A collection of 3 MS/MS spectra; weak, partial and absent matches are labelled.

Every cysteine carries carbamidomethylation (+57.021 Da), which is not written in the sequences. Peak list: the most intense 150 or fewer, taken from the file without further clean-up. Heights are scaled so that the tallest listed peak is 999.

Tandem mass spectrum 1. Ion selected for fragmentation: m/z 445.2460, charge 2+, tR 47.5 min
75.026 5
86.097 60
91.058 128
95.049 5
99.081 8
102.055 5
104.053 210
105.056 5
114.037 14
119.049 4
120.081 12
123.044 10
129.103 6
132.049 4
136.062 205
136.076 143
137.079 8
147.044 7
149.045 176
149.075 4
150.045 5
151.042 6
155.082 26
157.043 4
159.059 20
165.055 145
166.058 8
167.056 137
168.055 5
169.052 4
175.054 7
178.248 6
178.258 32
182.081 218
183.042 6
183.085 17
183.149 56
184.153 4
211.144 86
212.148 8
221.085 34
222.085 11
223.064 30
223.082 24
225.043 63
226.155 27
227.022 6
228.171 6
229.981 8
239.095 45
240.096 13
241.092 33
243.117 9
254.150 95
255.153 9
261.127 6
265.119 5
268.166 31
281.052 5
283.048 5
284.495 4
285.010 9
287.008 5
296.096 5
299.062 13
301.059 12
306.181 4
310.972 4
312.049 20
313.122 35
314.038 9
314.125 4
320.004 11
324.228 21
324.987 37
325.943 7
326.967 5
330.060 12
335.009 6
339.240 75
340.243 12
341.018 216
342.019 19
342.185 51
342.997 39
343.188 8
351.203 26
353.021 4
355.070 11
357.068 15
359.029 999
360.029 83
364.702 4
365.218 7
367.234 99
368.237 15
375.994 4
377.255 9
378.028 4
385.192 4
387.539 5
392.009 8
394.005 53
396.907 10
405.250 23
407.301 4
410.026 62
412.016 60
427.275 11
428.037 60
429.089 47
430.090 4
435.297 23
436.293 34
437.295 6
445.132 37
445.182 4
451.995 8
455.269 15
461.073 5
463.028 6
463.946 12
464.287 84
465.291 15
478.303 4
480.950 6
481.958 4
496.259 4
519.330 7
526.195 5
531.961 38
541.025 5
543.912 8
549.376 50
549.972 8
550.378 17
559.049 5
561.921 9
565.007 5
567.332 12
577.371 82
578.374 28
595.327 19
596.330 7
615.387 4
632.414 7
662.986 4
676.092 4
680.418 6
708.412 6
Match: IPGVPIMY
Conf.: 98%
Other candidates: nothing close
Explained peaks: 86.097 Imm-L/I | 104.053 Imm-M | 105.056 Imm-M M+1 | 136.076 Imm-Y | 137.079 Imm-Y M+1 | 182.081 y1 | 183.085 y1 M+1 | 183.149 a2 | 184.153 a2 M+1 | 211.144 b2 | 212.148 b2 M+1 | 254.150 internal PGV | 255.153 internal PGV M+1 | 268.166 b3 | 313.122 y2 | 314.125 y2 M+1 | 339.240 a4 | 340.243 a4 M+1 | 342.185 internal PIM | 343.188 internal PIM M+1 | 351.203 internal PGVP | 367.234 b4 | 368.237 b4 M+1 | 436.293 a5 | 437.295 a5 M+1 | 464.287 b5 | 465.291 b5 M+1 | 549.376 a6 | 550.378 a6 M+1 | 577.371 b6 | 578.374 b6 M+1 | 595.327 internal PGVPIM | 596.330 internal PGVPIM M+1 | 680.418 a7 | 708.412 b7

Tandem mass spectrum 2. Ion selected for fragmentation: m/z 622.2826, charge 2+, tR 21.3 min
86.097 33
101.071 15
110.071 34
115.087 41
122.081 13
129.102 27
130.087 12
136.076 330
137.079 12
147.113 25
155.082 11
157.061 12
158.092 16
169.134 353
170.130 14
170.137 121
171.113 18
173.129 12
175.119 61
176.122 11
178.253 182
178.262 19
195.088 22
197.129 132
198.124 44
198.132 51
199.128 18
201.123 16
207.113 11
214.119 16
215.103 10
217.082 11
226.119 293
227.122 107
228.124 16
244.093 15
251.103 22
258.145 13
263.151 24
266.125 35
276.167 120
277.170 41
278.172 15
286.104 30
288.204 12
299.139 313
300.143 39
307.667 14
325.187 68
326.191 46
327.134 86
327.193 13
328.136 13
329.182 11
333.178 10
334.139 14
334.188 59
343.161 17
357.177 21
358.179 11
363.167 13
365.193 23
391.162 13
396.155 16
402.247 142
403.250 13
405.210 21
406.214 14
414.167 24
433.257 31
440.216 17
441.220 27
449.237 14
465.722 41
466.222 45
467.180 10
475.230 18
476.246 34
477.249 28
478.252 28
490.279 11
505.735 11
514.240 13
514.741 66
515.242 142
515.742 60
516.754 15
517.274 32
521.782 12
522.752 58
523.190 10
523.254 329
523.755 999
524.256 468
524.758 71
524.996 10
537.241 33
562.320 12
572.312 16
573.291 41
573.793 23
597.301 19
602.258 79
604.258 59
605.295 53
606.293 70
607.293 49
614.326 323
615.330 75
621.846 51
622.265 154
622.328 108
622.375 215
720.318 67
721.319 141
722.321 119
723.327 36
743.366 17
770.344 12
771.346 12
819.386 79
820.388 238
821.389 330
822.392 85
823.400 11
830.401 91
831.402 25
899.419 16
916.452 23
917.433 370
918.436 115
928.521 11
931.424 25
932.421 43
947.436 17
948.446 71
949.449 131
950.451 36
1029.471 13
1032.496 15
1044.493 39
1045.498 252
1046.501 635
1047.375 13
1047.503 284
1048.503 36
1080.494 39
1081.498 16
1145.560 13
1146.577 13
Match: YYSSEPN(+0.98)NLR
Conf.: 98%
Other candidates: nothing close
Explained peaks: 86.097 Imm-L/I | 136.076 Imm-Y | 137.079 Imm-Y M+1 | 158.092 y1-NH3 | 175.119 y1 | 176.122 y1 M+1 | 288.204 y2 | 299.139 a2 | 300.143 a2 M+1 | 307.667 y5(2+) | 327.134 b2 | 328.136 b2 M+1 | 343.161 internal N(+0.98)NL | 396.155 b3-H2O | 402.247 y3 | 403.250 y3 M+1 | 414.167 b3 | 440.216 internal PN(+0.98)NL | 467.180 internal YSSE | 517.274 y4 | 597.301 y5-NH3 | 614.326 y5 | 615.330 y5 M+1 | 743.366 y6 | 830.401 y7 | 831.402 y7 M+1 | 899.419 y8-H2O | 917.433 y8 | 918.436 y8 M+1 | 1080.494 y9 | 1081.498 y9 M+1

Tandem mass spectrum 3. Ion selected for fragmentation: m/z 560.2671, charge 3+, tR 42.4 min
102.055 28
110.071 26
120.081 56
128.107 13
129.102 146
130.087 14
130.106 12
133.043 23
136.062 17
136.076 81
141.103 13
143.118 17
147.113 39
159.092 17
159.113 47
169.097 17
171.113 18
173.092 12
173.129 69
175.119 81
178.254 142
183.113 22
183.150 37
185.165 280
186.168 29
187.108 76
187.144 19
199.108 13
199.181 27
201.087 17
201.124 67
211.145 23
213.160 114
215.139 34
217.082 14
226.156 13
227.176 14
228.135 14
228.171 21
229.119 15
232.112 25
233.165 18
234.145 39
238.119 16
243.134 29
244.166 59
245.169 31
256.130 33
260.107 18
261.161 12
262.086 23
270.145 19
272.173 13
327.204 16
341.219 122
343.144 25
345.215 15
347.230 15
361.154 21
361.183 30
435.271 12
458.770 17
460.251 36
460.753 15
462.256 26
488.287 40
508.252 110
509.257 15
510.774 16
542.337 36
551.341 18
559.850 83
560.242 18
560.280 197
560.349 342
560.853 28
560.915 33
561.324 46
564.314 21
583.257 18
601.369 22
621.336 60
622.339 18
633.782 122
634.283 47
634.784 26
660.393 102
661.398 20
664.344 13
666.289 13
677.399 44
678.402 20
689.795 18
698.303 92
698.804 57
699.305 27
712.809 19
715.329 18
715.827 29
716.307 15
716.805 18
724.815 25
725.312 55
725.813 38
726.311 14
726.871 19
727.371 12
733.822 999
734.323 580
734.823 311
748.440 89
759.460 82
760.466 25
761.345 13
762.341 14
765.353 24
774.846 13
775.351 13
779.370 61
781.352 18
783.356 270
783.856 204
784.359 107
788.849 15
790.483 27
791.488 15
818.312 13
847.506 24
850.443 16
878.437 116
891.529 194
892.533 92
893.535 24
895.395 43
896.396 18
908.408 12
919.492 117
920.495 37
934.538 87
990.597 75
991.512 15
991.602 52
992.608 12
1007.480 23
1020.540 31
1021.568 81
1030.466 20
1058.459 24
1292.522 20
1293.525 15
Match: unassigned

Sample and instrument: Sample source (organism): Homo sapiens. The study examines how ACAD10 and ACAD11 metabolize 4-hydroxy fatty acids and how ACAD10 is internally cleaved during maturation. This dataset contains proteomic analysis of HA-tagged ACAD10 pulled down from HepG2 cells, used to map the internal cleavage site of ACAD10 by searching with trypsin or GluC (semi-specific) digestion settings. Enzyme used for proteolysis: trypsin. Mass spectrometer: Orbitrap Fusion Lumos. Fragmentation method: HCD.